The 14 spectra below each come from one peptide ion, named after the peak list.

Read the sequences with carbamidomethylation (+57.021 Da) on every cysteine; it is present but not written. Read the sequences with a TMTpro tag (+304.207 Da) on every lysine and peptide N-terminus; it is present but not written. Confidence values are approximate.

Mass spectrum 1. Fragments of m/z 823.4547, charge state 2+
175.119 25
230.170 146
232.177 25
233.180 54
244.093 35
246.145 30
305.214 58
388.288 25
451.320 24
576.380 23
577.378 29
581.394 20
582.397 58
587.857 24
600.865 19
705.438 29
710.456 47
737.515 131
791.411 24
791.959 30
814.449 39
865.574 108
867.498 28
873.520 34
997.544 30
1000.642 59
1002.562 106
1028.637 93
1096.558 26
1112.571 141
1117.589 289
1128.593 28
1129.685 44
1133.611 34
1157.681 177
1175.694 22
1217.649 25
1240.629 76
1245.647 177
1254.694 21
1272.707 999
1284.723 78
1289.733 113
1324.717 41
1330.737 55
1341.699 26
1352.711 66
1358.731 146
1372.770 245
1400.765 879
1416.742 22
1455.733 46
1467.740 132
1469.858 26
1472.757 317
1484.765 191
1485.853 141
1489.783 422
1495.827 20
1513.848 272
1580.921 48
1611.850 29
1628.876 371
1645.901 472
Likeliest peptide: KQYEDQLN (almost certain)
Chemical formula: C60[13C]14H118N14[15N]4O23; Share of listed intensity explained: 50%; Bond coverage: 7 of 7; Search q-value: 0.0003; Taxon: Python bivittatus
Ion assignments:
1272.71 b5
1400.77 b6
1645.90 parent
1513.85 b7
1372.77 a6
1157.68 b4
1485.85 a7
737.52 b1
865.57 b2
1028.64 b3
1000.64 a3
305.21 cleaved tag
1129.69 a4
814.45 parent-18^2
246.15 y2
1254.69 b5-18
1495.83 b7-18

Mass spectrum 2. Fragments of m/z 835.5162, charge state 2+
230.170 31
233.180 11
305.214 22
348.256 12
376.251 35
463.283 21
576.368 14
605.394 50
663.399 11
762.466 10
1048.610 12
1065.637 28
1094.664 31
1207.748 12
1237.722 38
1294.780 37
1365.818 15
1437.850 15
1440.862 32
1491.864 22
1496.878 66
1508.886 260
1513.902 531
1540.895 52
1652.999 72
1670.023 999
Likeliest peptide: ASISVFRPGK (highly likely)
Chemical formula: C64[13C]14H130N16[15N]4O19; Share of listed intensity explained: 53%; Bond coverage: 6 of 9; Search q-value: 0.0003; Taxon: Python bivittatus
Ion assignments:
1670.02 parent
605.39 y3
1294.78 y9
376.25 b1
1094.66 y7
1065.64 b7
305.21 cleaved tag
463.28 b2
576.37 b3
1207.75 y8
348.26 a1
1048.61 b7-17
663.40 b4
762.47 b5

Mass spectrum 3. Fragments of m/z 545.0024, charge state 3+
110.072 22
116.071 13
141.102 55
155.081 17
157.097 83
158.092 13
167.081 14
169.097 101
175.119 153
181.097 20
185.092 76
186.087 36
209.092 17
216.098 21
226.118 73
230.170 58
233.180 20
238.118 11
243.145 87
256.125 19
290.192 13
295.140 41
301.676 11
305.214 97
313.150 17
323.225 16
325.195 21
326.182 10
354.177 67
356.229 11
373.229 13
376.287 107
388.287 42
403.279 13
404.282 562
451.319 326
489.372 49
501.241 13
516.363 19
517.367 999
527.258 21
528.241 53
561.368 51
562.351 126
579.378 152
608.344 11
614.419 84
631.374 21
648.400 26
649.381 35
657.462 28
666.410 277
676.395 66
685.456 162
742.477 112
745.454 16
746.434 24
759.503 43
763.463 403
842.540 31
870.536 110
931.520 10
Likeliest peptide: VIPAGQPSQK (almost certain)
Chemical formula: C61[13C]14H127N15[15N]4O20; Share of listed intensity explained: 85%; Bond coverage: 9 of 9; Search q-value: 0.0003; Taxon: Python bivittatus
Ion assignments:
517.37 b2
404.28 b1
763.46 y4
451.32 y1
666.41 y3
685.46 b4
579.38 y2
562.35 y2-17
742.48 b5
870.54 b6
376.29 a1
169.10 int PA
305.21 cleaved tag
614.42 b3
157.10 int PS-28
185.09 int PS
226.12 int QP
354.18 int PAGQ
141.10 int PA-28
561.37 y2-18
489.37 a2
295.14 int QPS-18
186.09 int GQ
649.38 y3-17
842.54 a6
657.46 a4
648.40 y3-18
746.43 y4-17
216.10 int SQ
325.20 y3-17^2
313.15 int QPS
745.45 y4-18
167.08 int PS-18
158.09 int GQ-28
373.23 y4-18^2
290.19 y2^2
931.52 y6-17

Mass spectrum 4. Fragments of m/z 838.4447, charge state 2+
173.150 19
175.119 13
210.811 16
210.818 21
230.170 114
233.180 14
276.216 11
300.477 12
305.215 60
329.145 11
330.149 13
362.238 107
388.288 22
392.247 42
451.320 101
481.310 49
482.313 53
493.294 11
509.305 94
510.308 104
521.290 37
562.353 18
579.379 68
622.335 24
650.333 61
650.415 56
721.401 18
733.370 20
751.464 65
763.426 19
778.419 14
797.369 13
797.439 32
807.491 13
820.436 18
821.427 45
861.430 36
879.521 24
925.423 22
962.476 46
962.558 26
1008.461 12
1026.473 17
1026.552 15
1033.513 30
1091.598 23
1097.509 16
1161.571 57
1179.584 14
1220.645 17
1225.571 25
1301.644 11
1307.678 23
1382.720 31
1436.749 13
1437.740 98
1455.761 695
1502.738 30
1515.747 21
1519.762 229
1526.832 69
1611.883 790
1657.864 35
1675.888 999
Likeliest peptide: SEEM[+15.9949]QTAQK (highly likely)
Chemical formula: C57[13C]14H120N14[15N]4O25S; Share of listed intensity explained: 40%; Bond coverage: 8 of 8; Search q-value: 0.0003; Taxon: Python bivittatus
Ion assignments:
1675.89 parent
451.32 y1
579.38 y2
751.46 y4
650.33 b3
305.22 cleaved tag
1161.57 b8-64
650.42 y3
962.48 b6-64
392.25 b1
521.29 b2
861.43 b5-64
1033.51 b7-64
962.56 y6-64
1225.57 b8
622.34 a3
879.52 y5
1091.60 y7-64
925.42 b5
733.37 b4-64
562.35 y2-17
1026.47 b6
1220.65 y8-64
1097.51 b7
1026.55 y6
797.37 b4
1008.46 b6-18
493.29 a2

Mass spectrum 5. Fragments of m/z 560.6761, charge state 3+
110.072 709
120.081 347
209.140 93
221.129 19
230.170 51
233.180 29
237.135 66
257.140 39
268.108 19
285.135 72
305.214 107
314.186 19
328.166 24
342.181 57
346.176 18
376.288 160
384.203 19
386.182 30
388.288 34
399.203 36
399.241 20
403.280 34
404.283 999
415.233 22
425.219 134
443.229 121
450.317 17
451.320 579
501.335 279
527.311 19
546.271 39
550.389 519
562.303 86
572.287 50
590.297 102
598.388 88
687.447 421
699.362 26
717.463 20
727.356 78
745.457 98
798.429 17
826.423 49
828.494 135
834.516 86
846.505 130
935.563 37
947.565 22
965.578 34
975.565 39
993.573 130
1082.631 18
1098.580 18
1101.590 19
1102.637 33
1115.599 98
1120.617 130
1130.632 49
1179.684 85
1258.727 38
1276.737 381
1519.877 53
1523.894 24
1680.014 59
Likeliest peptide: VPPFTFHVK (almost certain)
Chemical formula: C70[13C]14H128N14[15N]4O17; Share of listed intensity explained: 85%; Bond coverage: 8 of 8; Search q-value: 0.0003; Taxon: Python bivittatus
Ion assignments:
404.28 b1
110.07 immonium H
451.32 y1
550.39 y2
687.45 y3
1276.74 y8
120.08 immonium F
501.34 b2
376.29 a1
828.49 b5-18
993.57 b6
846.51 b5
443.23 int PPFT
305.21 cleaved tag
590.30 int PPFTF
745.46 b4
209.14 int HV-28
598.39 b3
834.52 y4
1179.68 y7
727.36 int PPFTFH
285.14 int FH
237.14 int HV
1680.01 parent
342.18 int PPF
1130.63 b7
257.14 int FH-28
975.57 b6-18
1258.73 y8-18
935.56 y5
965.58 a6
1102.64 a7
386.18 int TFH
328.17 int PFT-18
717.46 a4
384.20 int FHV
1082.63 y6
346.18 int PFT

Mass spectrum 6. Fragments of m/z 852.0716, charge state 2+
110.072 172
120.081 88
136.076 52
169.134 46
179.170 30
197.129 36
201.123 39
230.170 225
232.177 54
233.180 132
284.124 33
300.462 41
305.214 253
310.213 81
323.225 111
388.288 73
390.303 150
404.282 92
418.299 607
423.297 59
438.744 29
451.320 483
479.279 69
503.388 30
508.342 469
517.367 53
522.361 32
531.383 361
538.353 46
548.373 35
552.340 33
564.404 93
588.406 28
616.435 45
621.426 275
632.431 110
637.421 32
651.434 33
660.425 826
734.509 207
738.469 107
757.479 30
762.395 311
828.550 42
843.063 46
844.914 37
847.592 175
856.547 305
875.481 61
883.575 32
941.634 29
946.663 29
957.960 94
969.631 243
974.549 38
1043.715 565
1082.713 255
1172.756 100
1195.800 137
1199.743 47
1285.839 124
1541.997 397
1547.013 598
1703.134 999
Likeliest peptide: LLEPVLLLGK (almost certain)
Chemical formula: C69[13C]14H145N13[15N]4O19; Share of listed intensity explained: 68%; Bond coverage: 9 of 9; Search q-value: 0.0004; Taxon: Python bivittatus
Ion assignments:
1703.13 parent
660.43 b3
418.30 b1
1043.72 y7
451.32 y1
508.34 y2
531.38 b2
856.55 b5
621.43 y3
1082.71 b7
305.21 cleaved tag
969.63 b6
734.51 y4
847.59 y5
390.30 a1
1195.80 b8
1285.84 y9
632.43 a3
1172.76 y8
310.21 int PVL
423.30 int PVLL
169.13 int PV-28
843.06 parent-18^2
828.55 a5
197.13 int PV
522.36 y7^2
757.48 b4
503.39 a2
941.63 a6
946.66 y6

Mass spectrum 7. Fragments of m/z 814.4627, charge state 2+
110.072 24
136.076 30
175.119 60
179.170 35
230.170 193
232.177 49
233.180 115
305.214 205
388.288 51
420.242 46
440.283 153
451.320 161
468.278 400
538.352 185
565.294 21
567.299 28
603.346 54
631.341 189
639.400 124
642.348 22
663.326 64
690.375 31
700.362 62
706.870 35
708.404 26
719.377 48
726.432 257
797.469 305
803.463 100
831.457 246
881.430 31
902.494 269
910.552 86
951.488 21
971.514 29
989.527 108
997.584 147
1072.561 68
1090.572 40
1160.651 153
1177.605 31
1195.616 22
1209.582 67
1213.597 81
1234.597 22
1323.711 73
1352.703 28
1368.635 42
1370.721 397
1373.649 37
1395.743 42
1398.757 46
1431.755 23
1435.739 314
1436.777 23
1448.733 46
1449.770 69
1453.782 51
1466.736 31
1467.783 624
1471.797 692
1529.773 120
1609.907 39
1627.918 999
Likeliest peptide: YYSIASTSK (almost certain)
Chemical formula: C62[13C]14H120N12[15N]4O22; Share of listed intensity explained: 54%; Bond coverage: 8 of 8; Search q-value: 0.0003; Taxon: Python bivittatus
Ion assignments:
1627.92 parent
468.28 b1
797.47 y5
902.49 b5
726.43 y4
831.46 b4
305.21 cleaved tag
631.34 b2
538.35 y2
451.32 y1
1160.65 y8
440.28 a1
997.58 y7
639.40 y3
989.53 b6
803.46 a4
910.55 y6
1072.56 b7-18
700.36 b3-18
603.35 a2
1090.57 b7
690.38 a3
1177.61 b8
136.08 immonium Y
971.51 b6-18

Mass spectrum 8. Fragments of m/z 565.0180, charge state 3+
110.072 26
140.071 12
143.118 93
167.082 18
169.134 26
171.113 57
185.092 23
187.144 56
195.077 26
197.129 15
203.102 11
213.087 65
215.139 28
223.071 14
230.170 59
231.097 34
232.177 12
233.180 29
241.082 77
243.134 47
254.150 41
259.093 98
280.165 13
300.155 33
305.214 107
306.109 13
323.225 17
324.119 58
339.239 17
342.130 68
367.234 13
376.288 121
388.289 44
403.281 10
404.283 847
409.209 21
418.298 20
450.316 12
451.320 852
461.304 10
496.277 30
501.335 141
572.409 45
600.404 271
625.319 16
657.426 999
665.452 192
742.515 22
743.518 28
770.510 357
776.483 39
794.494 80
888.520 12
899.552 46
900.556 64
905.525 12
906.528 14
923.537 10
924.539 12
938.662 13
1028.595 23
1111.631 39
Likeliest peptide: VPVGLEETLK (almost certain)
Chemical formula: C65[13C]14H135N13[15N]4O22; Share of listed intensity explained: 88%; Bond coverage: 8 of 9; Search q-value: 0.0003; Taxon: Python bivittatus
Ion assignments:
657.43 b4
451.32 y1
404.28 b1
770.51 b5
600.40 b3
665.45 y3
501.34 b2
376.29 a1
305.21 cleaved tag
259.09 int EE
143.12 int GL-28
794.49 y4
241.08 int EE-18
213.09 int ET-18
171.11 int GL
187.14 int TL-28
243.13 int LE
899.55 b6
572.41 a3
254.15 int PVG
776.48 y4-18
1111.63 b8-18
231.10 int ET
300.16 int GLE
496.28 int PVGLE
215.14 int TL
169.13 int PV-28
1028.60 b7
742.52 a5
625.32 int PVGLEE
197.13 int PV
367.23 int PVGL
924.54 y5 isotope
905.53 y5-18
203.10 int ET-28
923.54 y5

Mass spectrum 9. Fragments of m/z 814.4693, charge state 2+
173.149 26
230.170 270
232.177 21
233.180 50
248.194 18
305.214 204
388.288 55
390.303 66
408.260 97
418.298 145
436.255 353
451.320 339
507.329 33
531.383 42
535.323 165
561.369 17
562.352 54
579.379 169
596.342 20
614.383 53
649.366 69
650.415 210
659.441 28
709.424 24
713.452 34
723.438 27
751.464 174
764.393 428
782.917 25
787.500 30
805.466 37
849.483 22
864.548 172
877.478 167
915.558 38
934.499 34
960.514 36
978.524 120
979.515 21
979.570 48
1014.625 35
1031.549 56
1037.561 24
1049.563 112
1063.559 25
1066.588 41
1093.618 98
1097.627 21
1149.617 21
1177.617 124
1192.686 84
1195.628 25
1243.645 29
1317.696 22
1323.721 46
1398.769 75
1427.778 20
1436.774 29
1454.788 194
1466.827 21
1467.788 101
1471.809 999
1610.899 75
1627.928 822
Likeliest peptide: MVNDLTAQK (almost certain)
Chemical formula: C58[13C]14H124N14[15N]4O21S; Share of listed intensity explained: 60%; Bond coverage: 8 of 8; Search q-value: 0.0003; Taxon: Python bivittatus
Ion assignments:
1627.93 parent
764.39 b4
436.26 b1
451.32 y1
650.42 y3
305.21 cleaved tag
751.46 y4
864.55 y5
579.38 y2
877.48 b5
535.32 b2
1177.62 b8
978.52 b6
1049.56 b7
1093.62 y7
408.26 a1
1192.69 y8
649.37 b3
1031.55 b7-18
562.35 y2-17
979.57 y6
805.47 parent-18^2
960.51 b6-18
507.33 a2
849.48 a5
561.37 y2-18

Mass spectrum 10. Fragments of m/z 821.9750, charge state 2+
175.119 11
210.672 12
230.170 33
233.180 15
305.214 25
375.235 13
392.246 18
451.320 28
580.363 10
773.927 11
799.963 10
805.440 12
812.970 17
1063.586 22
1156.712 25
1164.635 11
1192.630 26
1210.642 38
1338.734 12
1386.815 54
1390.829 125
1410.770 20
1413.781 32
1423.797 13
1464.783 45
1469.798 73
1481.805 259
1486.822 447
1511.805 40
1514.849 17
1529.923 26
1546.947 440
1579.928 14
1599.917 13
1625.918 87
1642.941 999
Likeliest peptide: RTVICEEK (highly likely)
Chemical formula: C58[13C]14H125N15[15N]4O21S; Share of listed intensity explained: 37%; Bond coverage: 2 of 7; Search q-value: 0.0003; Taxon: Python bivittatus
Ion assignments:
1642.94 parent
451.32 y1
1192.63 b7
305.21 cleaved tag
1063.59 b6
812.97 parent-18^2
1164.64 y7-18
580.36 y2

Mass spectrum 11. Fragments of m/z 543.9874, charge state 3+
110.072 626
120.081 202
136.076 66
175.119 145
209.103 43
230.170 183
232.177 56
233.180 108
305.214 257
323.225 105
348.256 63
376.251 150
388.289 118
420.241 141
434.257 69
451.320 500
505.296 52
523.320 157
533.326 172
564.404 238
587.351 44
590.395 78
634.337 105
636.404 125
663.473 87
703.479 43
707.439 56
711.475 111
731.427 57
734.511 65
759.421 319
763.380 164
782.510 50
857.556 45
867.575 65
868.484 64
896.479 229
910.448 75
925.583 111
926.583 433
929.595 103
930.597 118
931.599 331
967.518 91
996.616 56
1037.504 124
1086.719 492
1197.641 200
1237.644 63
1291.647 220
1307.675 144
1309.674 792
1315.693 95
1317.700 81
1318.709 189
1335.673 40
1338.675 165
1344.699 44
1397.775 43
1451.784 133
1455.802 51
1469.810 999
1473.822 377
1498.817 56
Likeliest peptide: EAEEFLRK (highly likely)
Chemical formula: C61[13C]14H122N14[15N]4O21; Share of listed intensity explained: 15%; Bond coverage: 6 of 7; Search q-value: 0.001; Taxon: Python bivittatus
Ion assignments:
451.32 y1
305.21 cleaved tag
120.08 immonium F
763.38 b4
634.34 b3
590.40 y2-17
910.45 b5
434.26 b1
867.58 y4
996.62 y5
505.30 b2
703.48 y3-17

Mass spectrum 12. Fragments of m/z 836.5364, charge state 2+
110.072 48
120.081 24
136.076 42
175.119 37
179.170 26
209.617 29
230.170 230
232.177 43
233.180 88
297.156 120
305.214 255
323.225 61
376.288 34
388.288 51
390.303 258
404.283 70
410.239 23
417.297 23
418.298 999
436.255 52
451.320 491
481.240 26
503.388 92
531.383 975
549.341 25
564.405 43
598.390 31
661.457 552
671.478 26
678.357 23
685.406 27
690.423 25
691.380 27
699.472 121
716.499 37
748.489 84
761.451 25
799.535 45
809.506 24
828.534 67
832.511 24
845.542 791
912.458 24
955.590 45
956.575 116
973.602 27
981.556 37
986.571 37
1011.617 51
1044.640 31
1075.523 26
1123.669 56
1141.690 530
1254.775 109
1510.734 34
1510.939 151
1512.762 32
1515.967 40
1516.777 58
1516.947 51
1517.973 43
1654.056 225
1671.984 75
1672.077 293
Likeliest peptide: IIPAQPSPLK (almost certain)
Chemical formula: C66[13C]14H136N14[15N]4O19; Share of listed intensity explained: 74%; Bond coverage: 9 of 9; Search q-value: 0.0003; Taxon: Python bivittatus
Ion assignments:
418.30 b1
531.38 b2
845.54 y5
661.46 y3
1141.69 y8
451.32 y1
1672.08 parent
390.30 a1
305.21 cleaved tag
699.47 b4
297.16 int PAQ
956.58 y6-17
1254.78 y9
503.39 a2
748.49 y4
1011.62 b7
955.59 y6-18
564.41 y2
1044.64 y7
973.60 y6
671.48 a4
481.24 int PAQPS
410.24 int IPAQ

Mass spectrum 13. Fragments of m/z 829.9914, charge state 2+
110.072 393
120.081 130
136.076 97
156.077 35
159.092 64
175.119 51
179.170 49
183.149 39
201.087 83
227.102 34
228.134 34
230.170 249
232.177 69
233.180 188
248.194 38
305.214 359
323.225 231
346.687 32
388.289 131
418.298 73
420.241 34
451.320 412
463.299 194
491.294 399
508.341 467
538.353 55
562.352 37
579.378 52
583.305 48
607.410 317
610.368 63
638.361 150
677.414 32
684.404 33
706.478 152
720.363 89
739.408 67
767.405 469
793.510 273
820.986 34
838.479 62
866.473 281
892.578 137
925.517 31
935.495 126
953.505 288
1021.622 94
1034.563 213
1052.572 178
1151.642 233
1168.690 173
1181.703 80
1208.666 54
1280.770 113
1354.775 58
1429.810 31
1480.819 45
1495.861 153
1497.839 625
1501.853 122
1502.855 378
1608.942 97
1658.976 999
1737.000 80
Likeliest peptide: WFEVSVVGK (almost certain)
Chemical formula: C67[13C]14H125N13[15N]4O19; Share of listed intensity explained: 61%; Bond coverage: 8 of 8; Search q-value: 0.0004; Taxon: Python bivittatus
Ion assignments:
1658.98 parent
767.41 b3
508.34 y2
451.32 y1
491.29 b1
305.21 cleaved tag
607.41 y3
953.51 b5
866.47 b4
793.51 y5
1151.64 b7
1034.56 b6-18
463.30 a1
1052.57 b6
1168.69 y8
706.48 y4
638.36 b2
892.58 y6
120.08 immonium F
935.50 b5-18
1021.62 y7
739.41 a3
159.09 immonium W
610.37 a2
838.48 a4
1208.67 b8
820.99 parent-18^2

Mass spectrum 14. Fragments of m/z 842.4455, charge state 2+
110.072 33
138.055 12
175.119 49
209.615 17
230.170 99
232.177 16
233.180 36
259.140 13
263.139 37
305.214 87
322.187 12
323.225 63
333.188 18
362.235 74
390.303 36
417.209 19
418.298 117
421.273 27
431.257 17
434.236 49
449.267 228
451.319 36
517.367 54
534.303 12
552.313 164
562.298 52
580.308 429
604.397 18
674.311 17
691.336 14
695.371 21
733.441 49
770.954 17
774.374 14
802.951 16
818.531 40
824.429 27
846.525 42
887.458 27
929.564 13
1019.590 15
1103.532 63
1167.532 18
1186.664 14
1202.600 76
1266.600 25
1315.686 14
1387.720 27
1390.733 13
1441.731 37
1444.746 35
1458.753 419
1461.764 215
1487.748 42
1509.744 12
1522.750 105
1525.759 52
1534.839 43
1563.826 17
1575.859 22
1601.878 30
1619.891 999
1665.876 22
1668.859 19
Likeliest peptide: LVSEIM[+15.9949]QETGTR (highly likely)
Chemical formula: C64[13C]7H123N17[15N]2O25S; Share of listed intensity explained: 20%; Bond coverage: 9 of 11; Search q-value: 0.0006; Taxon: Python bivittatus
Ion assignments:
418.30 b1
305.21 cleaved tag
1202.60 y11-64
1103.53 y10-64
517.37 b2
434.24 y4
733.44 b4
175.12 y1
846.53 b5
818.53 a5
390.30 a1
887.46 y8-64
1266.60 y11
417.21 y4-17
333.19 y3
1167.53 y10
604.40 b3
674.31 y6-17
691.34 y6
774.37 y7-64
1186.66 b8-64
259.14 y2-17
929.56 b6-64

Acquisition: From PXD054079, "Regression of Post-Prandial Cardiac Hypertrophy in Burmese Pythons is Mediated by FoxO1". Taxon: Python bivittatus. Ventricle lysed in SDS buffer, reduced/alkylated, SP3 digestion with Lys-C/trypsin, TMTpro 16-plex labelling, high-pH reversed-phase fractionation into 12 fractions, nano C18 LC on Q Exactive HF-X, HCD MS2 data-dependent top-15. The protease here was trypsin. Instrument = Q Exactive HF-X. The software merged each recognised isotope cluster into one peak at charge 1.